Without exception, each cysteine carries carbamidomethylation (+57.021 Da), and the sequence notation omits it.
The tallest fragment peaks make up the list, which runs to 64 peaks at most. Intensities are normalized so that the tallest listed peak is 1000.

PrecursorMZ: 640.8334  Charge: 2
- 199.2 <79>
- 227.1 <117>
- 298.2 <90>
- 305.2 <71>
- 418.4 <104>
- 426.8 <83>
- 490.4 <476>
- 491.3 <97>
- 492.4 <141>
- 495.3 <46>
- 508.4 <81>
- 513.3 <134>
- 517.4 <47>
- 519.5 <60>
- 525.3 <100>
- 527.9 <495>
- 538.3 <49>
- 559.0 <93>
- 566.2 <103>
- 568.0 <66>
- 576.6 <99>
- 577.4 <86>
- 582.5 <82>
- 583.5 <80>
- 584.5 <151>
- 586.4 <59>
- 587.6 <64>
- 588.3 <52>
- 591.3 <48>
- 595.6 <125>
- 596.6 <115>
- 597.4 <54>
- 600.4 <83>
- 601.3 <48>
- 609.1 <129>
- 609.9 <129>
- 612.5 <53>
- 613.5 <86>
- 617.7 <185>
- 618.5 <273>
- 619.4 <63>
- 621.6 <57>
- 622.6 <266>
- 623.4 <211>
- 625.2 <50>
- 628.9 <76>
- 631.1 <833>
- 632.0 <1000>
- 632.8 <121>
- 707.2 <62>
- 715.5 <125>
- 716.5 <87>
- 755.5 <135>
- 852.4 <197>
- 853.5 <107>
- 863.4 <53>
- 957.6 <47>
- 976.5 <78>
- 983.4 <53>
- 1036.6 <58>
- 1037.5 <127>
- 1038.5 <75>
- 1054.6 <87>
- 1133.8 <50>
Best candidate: LLAMHCHLGTK - confident
Modified residues: only the fixed ones; Chemical formula: C55H93N17O14S2; Calculated monoisotopic mass: 1279.6529 Da; Precursor mass error: -0.5 ppm; Measured neutral mass: 1279.652 Da
Fragment annotation:
p-H2O++	632.0
y9++	527.9
y7+	852.4
y10++	584.5
y8++	492.4
y9-NH3+	1037.5
y6+	715.5
b2+	227.1
y7+ M+1	853.5
y4+	418.4
b5+	566.2
b3+	298.2
y9+	1054.6
y7++	426.8
a2+	199.2
b8+	976.5
y9-NH3+ M+1	1038.5
y3+	305.2
y9-H2O+	1036.6
b7+	863.4
y8+	983.4

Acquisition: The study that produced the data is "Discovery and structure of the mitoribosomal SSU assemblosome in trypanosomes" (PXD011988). The sample is from Trypanosoma brucei brucei TREU927. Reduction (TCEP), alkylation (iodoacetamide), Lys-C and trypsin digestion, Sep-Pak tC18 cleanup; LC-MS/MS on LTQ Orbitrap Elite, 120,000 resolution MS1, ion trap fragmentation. Sample conditions: strain: TREU927; material: affinity-purified mitoribosomal small subunit assembly intermediate. The enzyme used for digestion was trypsin. MS used: LTQ Orbitrap Elite. Expect fragment mass errors of up to 0.5 m/z.